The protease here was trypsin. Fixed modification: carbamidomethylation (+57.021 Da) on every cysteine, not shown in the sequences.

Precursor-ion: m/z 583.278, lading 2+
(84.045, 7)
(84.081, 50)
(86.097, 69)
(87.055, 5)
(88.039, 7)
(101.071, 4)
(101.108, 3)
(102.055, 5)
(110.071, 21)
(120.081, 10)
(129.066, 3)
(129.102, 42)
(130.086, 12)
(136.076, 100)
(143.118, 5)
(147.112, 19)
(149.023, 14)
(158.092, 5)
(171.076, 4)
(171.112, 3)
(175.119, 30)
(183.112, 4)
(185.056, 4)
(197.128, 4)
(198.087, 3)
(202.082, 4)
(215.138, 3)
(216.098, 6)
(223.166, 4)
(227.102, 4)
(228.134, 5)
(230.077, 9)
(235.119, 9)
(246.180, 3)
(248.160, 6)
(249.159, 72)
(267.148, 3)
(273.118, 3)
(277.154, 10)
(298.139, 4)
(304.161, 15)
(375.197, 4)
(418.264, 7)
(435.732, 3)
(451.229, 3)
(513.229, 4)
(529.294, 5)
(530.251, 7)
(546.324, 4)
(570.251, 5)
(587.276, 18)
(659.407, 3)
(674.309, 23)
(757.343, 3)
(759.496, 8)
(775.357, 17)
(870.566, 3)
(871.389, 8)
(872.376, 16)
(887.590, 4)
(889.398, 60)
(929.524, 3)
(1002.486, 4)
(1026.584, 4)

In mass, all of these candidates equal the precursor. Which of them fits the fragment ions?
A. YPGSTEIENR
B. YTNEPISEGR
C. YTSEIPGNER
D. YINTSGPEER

Choice D (YINTSGPEER).

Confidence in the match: secure, 99%
Fragment annotation:
175.119	y1
304.161	y2
530.251	y4
587.276	y5
674.309	y6
775.357	y7
889.398	y8
1002.486	y9
277.154	b2
158.092	y1-NH3
513.229	y4-NH3
570.251	y5-NH3
757.343	y7-H2O
871.389	y8-H2O
872.376	y8-NH3
249.159	a2
198.087	internal-NT-H2O
216.098	internal-NT
227.102	internal-PE
228.134	internal-IN
84.045	Imm-E-H2O
86.097	Imm-L/I
87.055	Imm-N
102.055	Imm-E
136.076	Imm-Y